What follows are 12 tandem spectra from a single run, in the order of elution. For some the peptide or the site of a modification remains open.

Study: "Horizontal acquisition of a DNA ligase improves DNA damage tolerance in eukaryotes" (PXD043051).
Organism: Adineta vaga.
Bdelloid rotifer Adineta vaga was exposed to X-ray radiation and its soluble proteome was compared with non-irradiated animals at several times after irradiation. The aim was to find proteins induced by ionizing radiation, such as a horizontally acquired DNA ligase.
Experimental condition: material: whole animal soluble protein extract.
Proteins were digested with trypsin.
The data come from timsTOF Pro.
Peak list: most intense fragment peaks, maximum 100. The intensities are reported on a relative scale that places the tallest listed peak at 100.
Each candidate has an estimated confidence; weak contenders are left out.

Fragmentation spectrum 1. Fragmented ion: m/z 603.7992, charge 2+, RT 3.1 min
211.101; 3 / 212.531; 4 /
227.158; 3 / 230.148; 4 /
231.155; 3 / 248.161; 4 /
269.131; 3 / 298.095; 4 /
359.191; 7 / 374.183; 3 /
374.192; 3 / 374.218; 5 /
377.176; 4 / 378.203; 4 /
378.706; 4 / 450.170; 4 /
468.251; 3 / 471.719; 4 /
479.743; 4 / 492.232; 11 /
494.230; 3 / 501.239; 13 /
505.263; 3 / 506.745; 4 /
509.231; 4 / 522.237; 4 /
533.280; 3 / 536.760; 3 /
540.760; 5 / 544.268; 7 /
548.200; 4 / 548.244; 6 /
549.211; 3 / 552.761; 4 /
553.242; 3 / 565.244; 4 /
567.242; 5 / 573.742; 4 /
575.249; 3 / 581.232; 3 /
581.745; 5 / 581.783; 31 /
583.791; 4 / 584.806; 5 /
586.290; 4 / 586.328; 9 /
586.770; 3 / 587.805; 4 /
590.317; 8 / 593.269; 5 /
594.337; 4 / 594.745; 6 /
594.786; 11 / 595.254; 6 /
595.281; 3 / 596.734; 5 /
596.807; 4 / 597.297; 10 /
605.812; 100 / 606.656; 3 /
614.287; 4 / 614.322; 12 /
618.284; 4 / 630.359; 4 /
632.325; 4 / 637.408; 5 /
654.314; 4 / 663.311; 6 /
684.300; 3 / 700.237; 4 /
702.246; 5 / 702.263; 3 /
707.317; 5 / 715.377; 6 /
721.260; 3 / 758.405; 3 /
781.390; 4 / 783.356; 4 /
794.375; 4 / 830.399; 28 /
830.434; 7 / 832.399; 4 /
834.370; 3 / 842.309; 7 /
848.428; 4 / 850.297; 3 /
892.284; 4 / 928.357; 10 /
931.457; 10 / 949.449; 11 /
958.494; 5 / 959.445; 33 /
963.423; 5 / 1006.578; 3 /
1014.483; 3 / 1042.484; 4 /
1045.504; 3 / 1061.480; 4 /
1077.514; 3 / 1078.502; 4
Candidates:
* TRDQITDETK (0.70)
Neutral mass: 1205.584 Da
Identified fragments: 248.161 is y2, 492.232 is y4, 593.269 is y5, 949.449 is y8, 501.239 is b4, 614.322 is b5, 715.377 is b6, 830.399 is b7, 959.445 is b8, 230.148 is y2-18, 359.191 is y3-18, 544.268 is y9-18^2, 597.297 is b5-17, 471.719 is b8-17^2, 1042.484 is b9-18, 522.237 is b9-17^2, 586.328 is a5, 594.786 is prec-18^2, 595.281 is prec-17^2

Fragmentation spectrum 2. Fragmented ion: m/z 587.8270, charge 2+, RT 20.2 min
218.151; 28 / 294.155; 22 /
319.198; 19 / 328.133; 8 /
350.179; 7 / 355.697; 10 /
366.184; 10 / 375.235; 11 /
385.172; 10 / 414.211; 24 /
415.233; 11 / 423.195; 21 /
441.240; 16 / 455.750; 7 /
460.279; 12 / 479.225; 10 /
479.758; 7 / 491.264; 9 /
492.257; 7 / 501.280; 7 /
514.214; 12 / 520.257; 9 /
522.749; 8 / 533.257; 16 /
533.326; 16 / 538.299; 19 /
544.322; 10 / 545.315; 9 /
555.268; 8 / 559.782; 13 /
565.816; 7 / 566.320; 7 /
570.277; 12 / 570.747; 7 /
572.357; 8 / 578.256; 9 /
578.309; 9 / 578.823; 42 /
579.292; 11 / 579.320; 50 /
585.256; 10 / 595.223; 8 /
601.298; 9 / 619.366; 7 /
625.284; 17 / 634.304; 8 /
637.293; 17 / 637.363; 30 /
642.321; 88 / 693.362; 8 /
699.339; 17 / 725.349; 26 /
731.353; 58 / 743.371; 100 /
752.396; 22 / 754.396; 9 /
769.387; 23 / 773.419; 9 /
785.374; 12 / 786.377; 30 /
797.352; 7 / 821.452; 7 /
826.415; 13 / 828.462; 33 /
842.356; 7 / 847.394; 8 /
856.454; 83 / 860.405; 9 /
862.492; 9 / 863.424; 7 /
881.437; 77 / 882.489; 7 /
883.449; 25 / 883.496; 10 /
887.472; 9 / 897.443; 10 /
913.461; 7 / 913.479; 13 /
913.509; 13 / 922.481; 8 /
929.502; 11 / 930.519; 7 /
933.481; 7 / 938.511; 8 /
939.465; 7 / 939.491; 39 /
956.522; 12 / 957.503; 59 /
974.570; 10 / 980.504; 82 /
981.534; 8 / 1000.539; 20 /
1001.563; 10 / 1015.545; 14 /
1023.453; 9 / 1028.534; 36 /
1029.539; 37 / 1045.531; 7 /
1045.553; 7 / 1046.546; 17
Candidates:
* AADRLDTLTAK (0.85)
Theoretical neutral mass: 1173.6354 Da
Neutral mass: 1173.639 Da
Identified fragments: 218.151 is y2, 319.198 is y3, 533.326 is y5, 414.211 is b4, 642.321 is b6, 743.371 is b7, 856.454 is b8, 957.503 is b9, 1028.534 is b10, 1015.545 is y9-17, 939.491 is b9-18, 828.462 is a8, 929.502 is a9, 1000.539 is a10, 578.823 is prec-18^2, 579.320 is prec-18^2+i, 1029.539 is b10+i

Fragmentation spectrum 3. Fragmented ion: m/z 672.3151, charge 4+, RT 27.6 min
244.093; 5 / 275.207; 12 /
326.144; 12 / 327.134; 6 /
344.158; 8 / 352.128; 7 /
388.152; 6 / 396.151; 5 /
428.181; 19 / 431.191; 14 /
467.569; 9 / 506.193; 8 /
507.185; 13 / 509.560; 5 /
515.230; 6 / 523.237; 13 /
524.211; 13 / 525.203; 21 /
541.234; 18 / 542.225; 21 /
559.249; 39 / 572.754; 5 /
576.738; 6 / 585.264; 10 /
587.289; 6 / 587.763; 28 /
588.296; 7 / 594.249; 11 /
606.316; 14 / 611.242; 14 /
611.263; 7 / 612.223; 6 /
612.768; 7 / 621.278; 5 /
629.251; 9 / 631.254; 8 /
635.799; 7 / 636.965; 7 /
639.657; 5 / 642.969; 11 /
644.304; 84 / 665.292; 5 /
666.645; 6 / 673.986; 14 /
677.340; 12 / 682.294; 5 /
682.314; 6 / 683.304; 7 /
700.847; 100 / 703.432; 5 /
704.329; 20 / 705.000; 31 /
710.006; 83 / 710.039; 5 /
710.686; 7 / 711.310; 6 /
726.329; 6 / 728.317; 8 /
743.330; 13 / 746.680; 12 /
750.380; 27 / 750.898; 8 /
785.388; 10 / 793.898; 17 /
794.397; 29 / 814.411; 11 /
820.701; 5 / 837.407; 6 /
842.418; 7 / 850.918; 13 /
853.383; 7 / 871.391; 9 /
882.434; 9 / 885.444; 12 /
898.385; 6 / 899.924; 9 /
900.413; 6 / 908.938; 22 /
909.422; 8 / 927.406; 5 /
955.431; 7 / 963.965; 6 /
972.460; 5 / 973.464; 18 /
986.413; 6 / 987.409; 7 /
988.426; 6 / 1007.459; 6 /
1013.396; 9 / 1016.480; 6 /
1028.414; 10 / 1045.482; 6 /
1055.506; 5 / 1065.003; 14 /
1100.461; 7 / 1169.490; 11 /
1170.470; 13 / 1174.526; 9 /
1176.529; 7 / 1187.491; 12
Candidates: unidentified
Neutral mass: 2685.231 Da

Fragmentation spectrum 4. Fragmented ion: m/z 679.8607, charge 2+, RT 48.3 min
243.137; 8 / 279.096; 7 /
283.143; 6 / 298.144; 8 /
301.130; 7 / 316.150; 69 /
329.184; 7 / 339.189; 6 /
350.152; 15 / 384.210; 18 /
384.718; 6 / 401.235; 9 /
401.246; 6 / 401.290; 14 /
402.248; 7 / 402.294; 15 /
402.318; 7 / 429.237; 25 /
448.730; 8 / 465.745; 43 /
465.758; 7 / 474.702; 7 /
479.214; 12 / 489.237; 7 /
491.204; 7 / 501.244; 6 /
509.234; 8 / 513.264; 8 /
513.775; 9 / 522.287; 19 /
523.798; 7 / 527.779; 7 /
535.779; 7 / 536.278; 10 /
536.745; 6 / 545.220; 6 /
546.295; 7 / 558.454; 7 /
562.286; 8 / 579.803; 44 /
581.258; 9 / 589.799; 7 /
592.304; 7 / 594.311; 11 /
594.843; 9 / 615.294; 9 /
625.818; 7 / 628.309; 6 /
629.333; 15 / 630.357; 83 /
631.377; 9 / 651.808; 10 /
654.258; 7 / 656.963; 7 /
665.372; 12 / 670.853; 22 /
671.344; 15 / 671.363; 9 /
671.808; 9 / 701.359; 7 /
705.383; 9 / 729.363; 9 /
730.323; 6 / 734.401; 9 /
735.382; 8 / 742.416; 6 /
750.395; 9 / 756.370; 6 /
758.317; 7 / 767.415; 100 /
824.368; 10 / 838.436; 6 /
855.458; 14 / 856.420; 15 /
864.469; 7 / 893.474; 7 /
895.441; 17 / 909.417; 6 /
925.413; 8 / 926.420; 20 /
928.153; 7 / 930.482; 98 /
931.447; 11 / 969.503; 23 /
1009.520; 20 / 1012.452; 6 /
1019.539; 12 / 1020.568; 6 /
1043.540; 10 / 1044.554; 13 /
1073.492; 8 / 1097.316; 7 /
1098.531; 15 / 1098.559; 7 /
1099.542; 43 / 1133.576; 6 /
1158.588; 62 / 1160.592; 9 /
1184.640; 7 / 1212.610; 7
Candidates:
* SLDIYHNDIIR (0.85)
Theoretical neutral mass: 1357.6990 Da
Neutral mass: 1357.707 Da
Identified fragments: 401.290 is y3, 630.357 is y5, 767.415 is y6, 384.210 is y6^2, 930.482 is y7, 465.745 is y7^2, 522.287 is y8^2, 1158.588 is y9, 579.803 is y9^2, 316.150 is b3, 429.237 is b4, 592.304 is b5, 729.363 is b6, 750.395 is y6-17, 513.775 is y8-17^2, 298.144 is b3-18, 701.359 is a6, 670.853 is prec-18^2, 671.344 is prec-17^2, 301.130 is int. YH

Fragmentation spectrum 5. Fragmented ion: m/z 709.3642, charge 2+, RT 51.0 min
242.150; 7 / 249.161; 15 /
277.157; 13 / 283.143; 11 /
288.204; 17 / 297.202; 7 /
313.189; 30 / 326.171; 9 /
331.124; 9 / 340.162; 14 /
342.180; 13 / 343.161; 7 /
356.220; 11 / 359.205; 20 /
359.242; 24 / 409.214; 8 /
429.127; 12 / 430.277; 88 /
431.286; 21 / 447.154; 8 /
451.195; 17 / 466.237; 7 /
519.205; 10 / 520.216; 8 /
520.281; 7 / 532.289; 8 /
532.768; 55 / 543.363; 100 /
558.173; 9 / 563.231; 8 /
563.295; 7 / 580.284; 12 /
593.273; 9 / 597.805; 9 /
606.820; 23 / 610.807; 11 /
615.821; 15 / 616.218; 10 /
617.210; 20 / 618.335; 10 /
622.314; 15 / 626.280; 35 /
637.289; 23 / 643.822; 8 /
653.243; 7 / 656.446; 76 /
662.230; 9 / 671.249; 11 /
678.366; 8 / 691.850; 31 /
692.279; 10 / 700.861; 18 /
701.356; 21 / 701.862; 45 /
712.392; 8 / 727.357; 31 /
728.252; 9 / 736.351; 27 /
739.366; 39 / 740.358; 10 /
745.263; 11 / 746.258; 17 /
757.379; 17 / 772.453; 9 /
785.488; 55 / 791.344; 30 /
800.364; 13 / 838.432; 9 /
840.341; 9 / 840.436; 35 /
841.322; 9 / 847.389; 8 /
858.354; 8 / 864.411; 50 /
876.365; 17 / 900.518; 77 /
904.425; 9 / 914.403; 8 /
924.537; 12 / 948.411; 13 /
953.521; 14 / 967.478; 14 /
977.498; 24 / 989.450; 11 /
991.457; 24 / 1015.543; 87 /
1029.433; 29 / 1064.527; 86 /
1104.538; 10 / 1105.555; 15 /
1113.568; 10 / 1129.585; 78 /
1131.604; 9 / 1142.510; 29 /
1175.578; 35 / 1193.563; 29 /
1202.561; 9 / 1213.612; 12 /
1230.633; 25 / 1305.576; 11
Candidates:
* VVNQLQNWNFR (0.75)
Neutral mass: 1416.714 Da
Identified fragments: 622.314 is y4, 736.351 is y5, 864.411 is y6, 977.498 is y7, 1105.555 is y8, 313.189 is b3, 847.389 is y6-17, 1202.561 is y9-17, 700.861 is prec-17^2

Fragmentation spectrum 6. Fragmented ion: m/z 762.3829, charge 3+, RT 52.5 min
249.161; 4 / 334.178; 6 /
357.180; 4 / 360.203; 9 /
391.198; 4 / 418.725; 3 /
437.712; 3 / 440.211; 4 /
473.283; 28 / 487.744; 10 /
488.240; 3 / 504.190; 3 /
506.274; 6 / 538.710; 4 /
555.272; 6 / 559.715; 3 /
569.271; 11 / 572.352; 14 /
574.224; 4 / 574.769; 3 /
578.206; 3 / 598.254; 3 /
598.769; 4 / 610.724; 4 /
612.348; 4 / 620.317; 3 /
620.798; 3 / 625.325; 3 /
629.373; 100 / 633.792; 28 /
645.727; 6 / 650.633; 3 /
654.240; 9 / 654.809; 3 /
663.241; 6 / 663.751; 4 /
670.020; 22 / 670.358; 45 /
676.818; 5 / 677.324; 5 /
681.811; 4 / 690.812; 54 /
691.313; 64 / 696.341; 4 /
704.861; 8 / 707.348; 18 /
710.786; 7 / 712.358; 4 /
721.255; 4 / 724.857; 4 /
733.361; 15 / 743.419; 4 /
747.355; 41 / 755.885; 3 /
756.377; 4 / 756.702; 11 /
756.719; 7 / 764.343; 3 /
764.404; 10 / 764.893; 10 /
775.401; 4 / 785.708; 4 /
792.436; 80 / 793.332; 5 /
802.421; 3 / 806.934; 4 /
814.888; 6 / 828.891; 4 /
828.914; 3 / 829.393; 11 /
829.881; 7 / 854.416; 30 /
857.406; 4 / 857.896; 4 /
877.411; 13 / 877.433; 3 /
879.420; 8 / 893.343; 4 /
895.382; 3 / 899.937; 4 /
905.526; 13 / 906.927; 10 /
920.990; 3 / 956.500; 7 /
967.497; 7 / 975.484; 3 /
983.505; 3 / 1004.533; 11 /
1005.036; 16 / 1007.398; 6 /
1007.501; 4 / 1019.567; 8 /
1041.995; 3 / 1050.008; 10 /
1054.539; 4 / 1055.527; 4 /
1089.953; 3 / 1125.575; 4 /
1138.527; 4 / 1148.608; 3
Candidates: no peptide assigned
Neutral mass: 2284.127 Da

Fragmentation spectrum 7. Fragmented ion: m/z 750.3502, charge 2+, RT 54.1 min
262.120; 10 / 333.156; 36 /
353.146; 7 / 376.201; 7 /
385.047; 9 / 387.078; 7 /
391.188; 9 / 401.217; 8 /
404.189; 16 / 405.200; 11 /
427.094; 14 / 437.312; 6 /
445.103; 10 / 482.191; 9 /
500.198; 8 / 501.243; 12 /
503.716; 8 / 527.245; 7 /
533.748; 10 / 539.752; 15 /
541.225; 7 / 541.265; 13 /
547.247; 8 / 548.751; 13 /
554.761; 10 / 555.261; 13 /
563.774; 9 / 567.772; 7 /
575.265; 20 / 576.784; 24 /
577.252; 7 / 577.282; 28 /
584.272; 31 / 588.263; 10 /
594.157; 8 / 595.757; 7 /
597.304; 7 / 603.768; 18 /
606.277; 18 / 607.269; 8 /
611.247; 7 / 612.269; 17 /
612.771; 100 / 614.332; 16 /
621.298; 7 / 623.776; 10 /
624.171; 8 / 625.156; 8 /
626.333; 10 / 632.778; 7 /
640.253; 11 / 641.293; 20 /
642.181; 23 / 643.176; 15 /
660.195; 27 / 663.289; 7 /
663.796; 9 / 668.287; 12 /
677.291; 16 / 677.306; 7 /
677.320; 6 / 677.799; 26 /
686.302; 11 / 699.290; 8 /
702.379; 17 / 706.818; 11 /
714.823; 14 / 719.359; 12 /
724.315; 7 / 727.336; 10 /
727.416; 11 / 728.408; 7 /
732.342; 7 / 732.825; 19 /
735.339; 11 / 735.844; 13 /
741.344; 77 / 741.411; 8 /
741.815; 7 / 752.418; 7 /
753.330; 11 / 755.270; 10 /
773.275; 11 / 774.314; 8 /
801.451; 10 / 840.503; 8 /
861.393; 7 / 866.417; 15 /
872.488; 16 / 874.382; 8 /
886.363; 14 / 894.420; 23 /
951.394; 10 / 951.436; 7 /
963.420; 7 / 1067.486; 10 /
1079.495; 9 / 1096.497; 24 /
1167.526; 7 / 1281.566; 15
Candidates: not identified
Neutral mass: 1498.686 Da

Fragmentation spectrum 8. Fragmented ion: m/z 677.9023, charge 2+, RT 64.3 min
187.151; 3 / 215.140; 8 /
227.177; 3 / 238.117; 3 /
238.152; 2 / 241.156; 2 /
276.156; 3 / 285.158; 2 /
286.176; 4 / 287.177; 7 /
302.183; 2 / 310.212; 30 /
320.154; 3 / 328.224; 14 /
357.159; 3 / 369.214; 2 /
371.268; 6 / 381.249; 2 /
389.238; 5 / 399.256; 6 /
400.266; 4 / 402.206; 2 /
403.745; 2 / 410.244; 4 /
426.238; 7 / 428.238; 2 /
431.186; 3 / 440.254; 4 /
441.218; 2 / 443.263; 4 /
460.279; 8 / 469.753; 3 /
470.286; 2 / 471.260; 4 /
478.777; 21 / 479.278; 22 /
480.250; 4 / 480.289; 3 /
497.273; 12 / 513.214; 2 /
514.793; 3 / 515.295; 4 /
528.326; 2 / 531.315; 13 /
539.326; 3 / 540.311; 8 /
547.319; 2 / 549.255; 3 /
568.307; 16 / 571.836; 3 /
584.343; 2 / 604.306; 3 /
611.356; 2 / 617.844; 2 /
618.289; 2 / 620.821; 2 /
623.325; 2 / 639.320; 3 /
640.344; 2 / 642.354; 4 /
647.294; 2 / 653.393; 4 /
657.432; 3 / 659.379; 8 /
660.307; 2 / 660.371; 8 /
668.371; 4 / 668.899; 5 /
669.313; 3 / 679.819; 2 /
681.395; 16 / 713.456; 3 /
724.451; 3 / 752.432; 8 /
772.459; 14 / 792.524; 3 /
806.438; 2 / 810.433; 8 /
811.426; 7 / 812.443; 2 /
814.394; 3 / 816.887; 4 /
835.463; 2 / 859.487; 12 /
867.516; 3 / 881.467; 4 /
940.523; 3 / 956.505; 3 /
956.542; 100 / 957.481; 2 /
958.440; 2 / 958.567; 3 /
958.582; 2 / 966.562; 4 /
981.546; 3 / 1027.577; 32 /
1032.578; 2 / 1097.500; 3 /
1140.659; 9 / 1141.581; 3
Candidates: no peptide assigned
Neutral mass: 1353.790 Da

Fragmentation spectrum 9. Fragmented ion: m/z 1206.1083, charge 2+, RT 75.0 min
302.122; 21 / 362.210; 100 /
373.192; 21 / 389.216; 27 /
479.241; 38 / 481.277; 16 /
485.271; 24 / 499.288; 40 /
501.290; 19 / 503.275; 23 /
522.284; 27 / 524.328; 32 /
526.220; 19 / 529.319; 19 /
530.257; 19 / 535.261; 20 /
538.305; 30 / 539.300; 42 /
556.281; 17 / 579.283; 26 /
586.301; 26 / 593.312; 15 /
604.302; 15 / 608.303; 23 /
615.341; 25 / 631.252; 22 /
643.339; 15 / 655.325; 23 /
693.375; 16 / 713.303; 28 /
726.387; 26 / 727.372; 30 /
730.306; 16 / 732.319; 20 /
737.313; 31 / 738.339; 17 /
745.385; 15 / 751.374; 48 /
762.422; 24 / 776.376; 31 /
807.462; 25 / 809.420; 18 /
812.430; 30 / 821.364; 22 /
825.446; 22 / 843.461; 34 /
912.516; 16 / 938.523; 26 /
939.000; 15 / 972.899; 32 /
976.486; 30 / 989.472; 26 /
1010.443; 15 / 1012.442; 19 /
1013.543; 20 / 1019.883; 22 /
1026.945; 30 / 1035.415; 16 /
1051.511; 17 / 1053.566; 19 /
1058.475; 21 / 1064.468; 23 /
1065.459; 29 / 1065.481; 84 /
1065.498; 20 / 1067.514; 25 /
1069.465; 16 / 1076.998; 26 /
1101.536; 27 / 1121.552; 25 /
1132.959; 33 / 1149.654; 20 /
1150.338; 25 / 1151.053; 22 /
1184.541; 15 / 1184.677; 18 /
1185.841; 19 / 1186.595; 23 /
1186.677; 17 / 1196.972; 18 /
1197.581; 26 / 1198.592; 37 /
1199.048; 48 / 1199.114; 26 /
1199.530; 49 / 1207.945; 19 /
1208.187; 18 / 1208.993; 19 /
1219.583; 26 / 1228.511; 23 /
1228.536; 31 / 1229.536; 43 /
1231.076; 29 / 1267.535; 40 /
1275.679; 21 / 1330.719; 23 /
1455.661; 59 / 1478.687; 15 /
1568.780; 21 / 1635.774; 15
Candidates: not identified
Neutral mass: 2410.202 Da

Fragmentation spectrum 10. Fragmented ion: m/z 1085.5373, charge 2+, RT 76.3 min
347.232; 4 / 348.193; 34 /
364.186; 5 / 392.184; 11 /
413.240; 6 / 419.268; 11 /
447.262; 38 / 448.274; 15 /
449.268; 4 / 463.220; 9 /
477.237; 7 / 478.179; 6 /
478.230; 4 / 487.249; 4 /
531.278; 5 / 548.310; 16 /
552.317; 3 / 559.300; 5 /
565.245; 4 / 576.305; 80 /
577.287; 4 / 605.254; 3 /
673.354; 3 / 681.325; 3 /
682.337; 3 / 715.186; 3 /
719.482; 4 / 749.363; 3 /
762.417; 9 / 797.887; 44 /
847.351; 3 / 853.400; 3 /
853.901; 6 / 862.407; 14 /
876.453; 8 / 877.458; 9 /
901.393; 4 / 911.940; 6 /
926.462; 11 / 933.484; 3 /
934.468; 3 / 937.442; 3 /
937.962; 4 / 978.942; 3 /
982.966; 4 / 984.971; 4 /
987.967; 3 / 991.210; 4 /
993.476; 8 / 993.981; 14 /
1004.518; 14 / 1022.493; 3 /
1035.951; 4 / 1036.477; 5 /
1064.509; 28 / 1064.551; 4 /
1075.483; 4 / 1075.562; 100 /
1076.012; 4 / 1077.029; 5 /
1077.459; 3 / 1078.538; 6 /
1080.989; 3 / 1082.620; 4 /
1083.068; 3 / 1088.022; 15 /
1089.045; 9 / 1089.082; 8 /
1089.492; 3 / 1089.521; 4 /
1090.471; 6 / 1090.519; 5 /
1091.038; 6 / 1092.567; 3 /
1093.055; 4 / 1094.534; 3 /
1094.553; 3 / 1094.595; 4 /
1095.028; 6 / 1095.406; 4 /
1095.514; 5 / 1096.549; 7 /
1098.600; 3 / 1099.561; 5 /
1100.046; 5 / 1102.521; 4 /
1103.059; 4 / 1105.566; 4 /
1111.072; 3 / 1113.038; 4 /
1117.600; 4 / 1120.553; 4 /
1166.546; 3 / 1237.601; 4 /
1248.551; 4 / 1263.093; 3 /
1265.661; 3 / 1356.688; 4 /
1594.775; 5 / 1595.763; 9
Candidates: unassigned
Neutral mass: 2169.060 Da

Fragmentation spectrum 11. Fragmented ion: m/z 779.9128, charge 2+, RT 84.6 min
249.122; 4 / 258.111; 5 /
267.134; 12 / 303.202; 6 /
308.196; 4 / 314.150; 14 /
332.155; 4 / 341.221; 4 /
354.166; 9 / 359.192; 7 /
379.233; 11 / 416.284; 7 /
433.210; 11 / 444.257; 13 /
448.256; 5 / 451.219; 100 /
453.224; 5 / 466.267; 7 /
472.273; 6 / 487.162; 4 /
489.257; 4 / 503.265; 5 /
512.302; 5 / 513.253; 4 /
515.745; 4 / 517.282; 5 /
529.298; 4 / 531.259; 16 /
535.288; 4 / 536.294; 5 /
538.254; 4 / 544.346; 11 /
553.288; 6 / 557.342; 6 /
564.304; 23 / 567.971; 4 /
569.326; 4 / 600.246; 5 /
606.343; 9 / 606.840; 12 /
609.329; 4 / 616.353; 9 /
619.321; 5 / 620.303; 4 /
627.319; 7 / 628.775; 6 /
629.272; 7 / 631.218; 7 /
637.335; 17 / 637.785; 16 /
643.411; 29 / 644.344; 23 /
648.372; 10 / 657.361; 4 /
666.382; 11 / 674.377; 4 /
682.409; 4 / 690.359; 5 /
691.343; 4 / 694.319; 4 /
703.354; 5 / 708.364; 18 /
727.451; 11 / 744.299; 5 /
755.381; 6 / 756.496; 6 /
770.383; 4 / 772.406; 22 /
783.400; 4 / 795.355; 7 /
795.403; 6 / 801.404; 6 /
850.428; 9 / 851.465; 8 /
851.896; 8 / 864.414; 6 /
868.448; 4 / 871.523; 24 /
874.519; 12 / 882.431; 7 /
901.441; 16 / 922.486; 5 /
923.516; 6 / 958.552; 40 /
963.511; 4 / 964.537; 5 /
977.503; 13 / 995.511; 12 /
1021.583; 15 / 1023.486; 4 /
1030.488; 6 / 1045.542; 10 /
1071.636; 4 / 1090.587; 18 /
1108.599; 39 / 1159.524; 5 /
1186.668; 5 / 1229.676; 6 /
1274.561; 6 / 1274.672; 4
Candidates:
* TSSYVFFGLLPTAR (0.75)
Neutral mass: 1557.811 Da
Identified fragments: 444.257 is y4, 557.342 is y5, 727.451 is y7, 874.519 is y8, 1021.583 is y9, 538.254 is b5, 258.111 is b3-18

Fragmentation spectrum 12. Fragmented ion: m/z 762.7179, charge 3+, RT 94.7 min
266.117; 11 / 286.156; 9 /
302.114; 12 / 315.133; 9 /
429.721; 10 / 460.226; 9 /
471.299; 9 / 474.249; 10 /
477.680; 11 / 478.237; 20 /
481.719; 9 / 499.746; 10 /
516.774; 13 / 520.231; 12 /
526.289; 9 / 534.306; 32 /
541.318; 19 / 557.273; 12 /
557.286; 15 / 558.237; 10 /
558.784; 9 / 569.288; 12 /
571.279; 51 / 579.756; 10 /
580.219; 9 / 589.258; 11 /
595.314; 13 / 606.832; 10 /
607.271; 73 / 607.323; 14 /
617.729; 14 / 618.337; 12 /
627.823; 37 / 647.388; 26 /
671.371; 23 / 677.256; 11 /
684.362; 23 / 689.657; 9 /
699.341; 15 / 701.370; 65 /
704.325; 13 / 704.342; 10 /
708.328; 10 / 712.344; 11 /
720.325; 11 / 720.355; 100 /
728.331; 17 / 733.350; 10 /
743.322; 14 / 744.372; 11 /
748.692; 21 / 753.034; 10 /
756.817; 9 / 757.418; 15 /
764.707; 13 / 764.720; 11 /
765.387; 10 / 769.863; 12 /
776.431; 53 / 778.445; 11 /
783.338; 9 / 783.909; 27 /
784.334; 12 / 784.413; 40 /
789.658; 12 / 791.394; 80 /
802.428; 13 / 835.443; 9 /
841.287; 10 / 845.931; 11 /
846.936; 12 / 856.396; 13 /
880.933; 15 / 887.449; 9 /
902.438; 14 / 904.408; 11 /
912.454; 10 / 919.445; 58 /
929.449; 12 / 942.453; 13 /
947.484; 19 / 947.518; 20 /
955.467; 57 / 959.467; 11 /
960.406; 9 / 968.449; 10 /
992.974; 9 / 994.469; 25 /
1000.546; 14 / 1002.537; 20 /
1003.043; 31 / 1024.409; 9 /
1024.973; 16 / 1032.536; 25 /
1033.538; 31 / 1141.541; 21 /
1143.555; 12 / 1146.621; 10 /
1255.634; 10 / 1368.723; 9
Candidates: unidentified
Neutral mass: 2285.132 Da